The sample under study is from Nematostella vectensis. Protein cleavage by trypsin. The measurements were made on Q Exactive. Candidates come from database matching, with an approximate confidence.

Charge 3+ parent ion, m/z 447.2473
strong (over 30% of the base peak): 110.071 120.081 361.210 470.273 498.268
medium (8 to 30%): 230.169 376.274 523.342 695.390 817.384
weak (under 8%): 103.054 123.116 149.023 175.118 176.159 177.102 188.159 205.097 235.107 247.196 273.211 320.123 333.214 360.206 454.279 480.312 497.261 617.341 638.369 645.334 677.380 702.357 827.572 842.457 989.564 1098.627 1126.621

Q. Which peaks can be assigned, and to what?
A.
- imm(H), 110.071
- imm(F), 120.081
- internal FG-CO, 177.102
- internal FG, 205.097
- intact tag, 230.169
- internal FGD, 320.123
- a1, 333.214
- b1, 361.210
- y1, 376.274
- a2, 470.273
- b2, 498.268
- y2, 523.342
- a3, 617.341
- y3, 638.369
- b3, 645.334
- y4-H2O, 677.380
- y4, 695.390
- b4, 702.357
- b5, 817.384
- y5, 842.457

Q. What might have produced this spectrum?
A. (+229.16)-MHFGDFK(+229.16)
P(correct): 99%

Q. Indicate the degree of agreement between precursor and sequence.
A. Calculated m/z 447.2460 implies an error of +3.0 ppm.